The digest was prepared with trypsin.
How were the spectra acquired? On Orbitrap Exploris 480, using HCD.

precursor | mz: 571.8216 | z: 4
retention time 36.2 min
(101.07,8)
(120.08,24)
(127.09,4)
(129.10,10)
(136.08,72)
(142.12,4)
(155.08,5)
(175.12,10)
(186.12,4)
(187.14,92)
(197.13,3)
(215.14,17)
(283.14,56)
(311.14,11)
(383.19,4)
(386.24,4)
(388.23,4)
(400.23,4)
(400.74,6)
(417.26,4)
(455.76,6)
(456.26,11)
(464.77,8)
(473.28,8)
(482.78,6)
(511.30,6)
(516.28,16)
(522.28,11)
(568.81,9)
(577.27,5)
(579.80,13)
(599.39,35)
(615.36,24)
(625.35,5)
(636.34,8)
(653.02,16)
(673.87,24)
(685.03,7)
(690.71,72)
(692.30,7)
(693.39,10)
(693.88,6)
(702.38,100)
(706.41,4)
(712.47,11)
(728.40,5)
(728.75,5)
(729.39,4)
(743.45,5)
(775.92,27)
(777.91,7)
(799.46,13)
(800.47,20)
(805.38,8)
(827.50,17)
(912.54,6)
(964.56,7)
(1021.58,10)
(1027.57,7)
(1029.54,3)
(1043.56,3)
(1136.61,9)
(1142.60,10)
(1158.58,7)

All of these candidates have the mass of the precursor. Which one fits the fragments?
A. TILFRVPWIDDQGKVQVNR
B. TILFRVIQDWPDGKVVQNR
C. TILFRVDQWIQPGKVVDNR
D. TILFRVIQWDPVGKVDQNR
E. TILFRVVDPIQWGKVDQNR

A

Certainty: 99%
Fragment ions: {"y1": 175.12, "y3": 388.23, "y4": 516.28, "y5": 615.36, "y6": 743.45, "y7": 800.47, "y7^2": 400.74, "y8^2": 464.77, "y9": 1043.56, "y9^2": 522.28, "y10": 1158.58, "y10^2": 579.80, "y11^2": 636.34, "y12^2": 729.39, "y13^2": 777.91, "y16^3": 653.02, "y17^3": 690.71, "y18^3": 728.40, "b2": 215.14, "y8-NH3^2": 456.26, "b2-H2O": 197.13, "a2": 187.14, "internal-GK": 186.12, "internal-LFR": 417.26, "Imm-Q": 101.07, "Imm-F": 120.08}